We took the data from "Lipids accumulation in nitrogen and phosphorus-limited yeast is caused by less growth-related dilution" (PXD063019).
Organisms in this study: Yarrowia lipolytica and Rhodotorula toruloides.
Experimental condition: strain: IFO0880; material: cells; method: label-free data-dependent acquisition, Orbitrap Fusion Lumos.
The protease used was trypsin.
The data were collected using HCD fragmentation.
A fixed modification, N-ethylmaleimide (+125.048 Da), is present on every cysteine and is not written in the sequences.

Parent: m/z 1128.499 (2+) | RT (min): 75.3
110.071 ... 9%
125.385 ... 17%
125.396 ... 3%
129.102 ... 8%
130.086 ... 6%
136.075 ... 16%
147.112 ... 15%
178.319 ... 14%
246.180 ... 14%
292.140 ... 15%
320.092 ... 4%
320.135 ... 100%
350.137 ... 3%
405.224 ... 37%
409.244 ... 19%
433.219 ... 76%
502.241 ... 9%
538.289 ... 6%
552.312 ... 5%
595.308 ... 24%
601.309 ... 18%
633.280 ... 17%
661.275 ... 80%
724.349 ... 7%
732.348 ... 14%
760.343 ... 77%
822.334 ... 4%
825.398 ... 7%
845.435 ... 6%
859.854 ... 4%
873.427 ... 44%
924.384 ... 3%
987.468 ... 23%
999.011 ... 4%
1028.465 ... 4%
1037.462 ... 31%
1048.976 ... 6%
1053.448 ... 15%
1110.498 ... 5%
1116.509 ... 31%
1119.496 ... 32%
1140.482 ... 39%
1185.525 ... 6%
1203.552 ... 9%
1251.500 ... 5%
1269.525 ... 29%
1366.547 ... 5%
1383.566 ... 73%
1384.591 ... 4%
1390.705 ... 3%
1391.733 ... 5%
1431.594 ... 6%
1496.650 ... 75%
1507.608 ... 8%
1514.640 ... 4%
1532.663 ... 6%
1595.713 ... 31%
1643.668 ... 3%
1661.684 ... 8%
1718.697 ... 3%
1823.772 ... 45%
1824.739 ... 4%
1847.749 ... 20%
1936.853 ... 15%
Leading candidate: [Gln->pyro-Glu]-QAHLCVLNESCTEGEYVK
Conf.: confident
Alternative assignments: n/a
Modifications: cyclisation to pyroglutamate on the N-terminus
Intensity explained: 91%
Backbone bonds with an ion: 16 of 17
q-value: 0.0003
Fragment annotation: 110.071 (immonium H) | 129.102 (y1-H2O) | 130.086 (y1-NH3) | 136.075 (immonium Y) | 147.112 (y1) | 246.180 (y2) | 292.140 (a3) | 320.135 (b3) | 405.224 (a4) | 409.244 (y3) | 433.219 (b4) | 538.289 (y4) | 595.308 (y5) | 633.280 (a5) | 661.275 (b5) | 724.349 (y6) | 732.348 (a6) | 760.343 (b6) | 822.334 (b13-H2O²⁺) | 825.398 (y7) | 845.435 (a7) | 859.854 (b14²⁺) | 873.427 (b7) | 924.384 (b15²⁺) | 987.468 (b8) | 1028.465 (y16-H2O²⁺) | 1037.462 (y16²⁺) | 1053.448 (y8) | 1116.509 (b9) | 1119.496 (parent-H2O²⁺) | 1140.482 (y9) | 1185.525 (b10-H2O) | 1203.552 (b10) | 1251.500 (y10-H2O) | 1269.525 (y10) | 1366.547 (y11-NH3) | 1383.566 (y11) | 1431.594 (b11) | 1496.650 (y12) | 1514.640 (b12-H2O) | 1532.663 (b12) | 1595.713 (y13) | 1643.668 (b13-H2O) | 1661.684 (b13) | 1718.697 (b14) | 1823.772 (y14) | 1847.749 (b15) | 1936.853 (y15)